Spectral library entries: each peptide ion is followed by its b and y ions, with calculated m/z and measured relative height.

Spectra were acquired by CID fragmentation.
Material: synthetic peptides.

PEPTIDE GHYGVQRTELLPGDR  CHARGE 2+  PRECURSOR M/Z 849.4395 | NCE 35
290.146  8 = y2,
347.167  19 = y3,
358.151  81 = b3,
399.704  4 = b7 2+,
415.172  48 = b4,
444.220  588 = y4,
514.241  101 = b5,
528.793  23 = y9 2+,
557.304  122 = y5,
571.291  76 = b10 2+,
627.833  126 = b11 2+,
642.299  120 = b6,
642.357  120 = y11 2+,
670.388  707 = y6,
676.359  36 = b12 2+,
752.399  253 = y13 2+,
762.384  49 = b14 2+,
798.401  136 = b7,
799.431  154 = y7,
820.929  104 = y14 2+,
899.448  39 = b8,
900.479  239 = y8,
1028.491  620 = b9,
1141.575  194 = b10,
1184.638  17 = y10,
1254.659  963 = b11,
1283.707  3 = y11,
1340.728  13 = y12,
1351.712  6 = b12,
1408.733  28 = b13,
1503.791  6 = y13,
1523.760  999 = b14

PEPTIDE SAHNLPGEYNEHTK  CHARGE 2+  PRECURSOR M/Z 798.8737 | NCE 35
248.160  10 = y2,
296.135  45 = b3,
339.172  26 = b7 2+,
385.219  22 = y3,
410.178  150 = b4,
460.709  27 = y7 2+,
485.225  4 = b9 2+,
514.262  10 = y4,
523.262  399 = b5,
542.246  7 = b10 2+,
594.288  4 = y10 2+,
606.768  46 = b11 2+,
620.315  16 = b6,
628.305  41 = y5,
675.297  35 = b12 2+,
719.839  365 = y12 2+,
725.821  73 = b13 2+,
755.358  39 = y13 2+,
791.368  105 = y6,
806.379  12 = b8,
920.411  4 = y7,
977.432  49 = y8,
1074.485  999 = y9,
1083.485  8 = b10,
1187.569  129 = y10,
1212.528  22 = b11,
1301.612  116 = y11,
1349.587  20 = b12

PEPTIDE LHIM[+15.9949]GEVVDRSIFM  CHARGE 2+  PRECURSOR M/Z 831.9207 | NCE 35
251.150  149 = b2,
297.127  123 = y2,
364.234  252 = b3,
410.211  179 = y3,
434.223  71 = y7 2+,
448.239  12 = b8 2+,
497.243  89 = y4,
511.270  99 = b4,
548.279  57 = y9 2+,
568.291  108 = b5,
627.319  260 = b11 2+,
650.307  52 = y11 2+,
653.344  164 = y5,
683.861  960 = b12 2+,
697.334  292 = b6,
706.849  78 = y12 2+,
757.395  999 = b13 2+,
768.371  619 = y6,
775.379  756 = y13 2+,
796.402  226 = b7,
867.439  106 = y7,
895.471  90 = b8,
966.508  157 = y8,
1010.498  167 = b9,
1095.550  44 = y9,
1152.572  162 = y10,
1166.599  46 = b10,
1253.631  30 = b11,
1299.607  321 = y11,
1366.715  101 = b12,
1412.691  449 = y12,
1513.783  29 = b13

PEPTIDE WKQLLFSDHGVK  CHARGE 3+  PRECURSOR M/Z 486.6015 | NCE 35
147.113  47 = y1,
158.094  28 = b2 2+,
220.634  70 = y4 2+,
246.181  13 = y2,
278.148  37 = y5 2+,
278.666  37 = b4 2+,
303.203  118 = y3,
315.182  163 = b2,
321.664  875 = y6 2+,
335.208  100 = b5 2+,
395.198  844 = y7 2+,
408.742  85 = b6 2+,
440.262  201 = y4,
443.240  208 = b3,
451.740  153 = y8 2+,
452.258  153 = b7 2+,
508.282  158 = y9 2+,
509.771  39 = b8 2+,
555.289  209 = y5,
556.324  300 = b4,
572.311  631 = y10 2+,
578.301  139 = b9 2+,
606.812  100 = b10 2+,
636.359  496 = y11 2+,
642.321  999 = y6,
656.346  571 = b11 2+,
669.408  271 = b5,
789.389  903 = y7,
816.477  63 = b6,
902.473  46 = y8,
903.509  33 = b7,
1015.557  12 = y9,
1018.536  25 = b8

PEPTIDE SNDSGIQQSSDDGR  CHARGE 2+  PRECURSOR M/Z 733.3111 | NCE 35
232.140  114 = y2,
317.109  90 = b3,
347.167  158 = y3,
404.141  62 = b4,
461.163  27 = b5,
462.194  136 = y4,
503.233  25 = y9 2+,
531.744  23 = y10 2+,
549.226  260 = y5,
574.247  186 = b6,
575.260  148 = y11 2+,
632.774  195 = y12 2+,
636.258  767 = y6,
689.795  46 = y13 2+,
702.305  282 = b7,
764.317  518 = y7,
830.364  200 = b8,
892.375  999 = y8,
917.396  76 = b9,
1004.428  35 = b10,
1005.460  167 = y9,
1062.481  365 = y10,
1119.455  127 = b11,
1149.513  249 = y11,
1234.482  204 = b12,
1264.540  88 = y12,
1291.503  21 = b13

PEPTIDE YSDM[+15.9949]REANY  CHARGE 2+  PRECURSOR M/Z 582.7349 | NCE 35
182.081  104 = y1,
251.103  283 = b2,
296.124  213 = y2,
335.137  8 = b5 2+,
366.130  48 = b3,
367.161  79 = y3,
400.174  15 = y6 2+,
435.177  122 = b7 2+,
457.687  214 = y7 2+,
492.198  999 = b8 2+,
496.204  34 = y4,
501.203  583 = y8 2+,
513.165  131 = b4,
652.305  217 = y5,
669.266  80 = b5,
798.309  178 = b6,
799.340  242 = y6,
869.346  542 = b7,
914.367  805 = y7,
983.389  234 = b8,
1001.399  200 = y8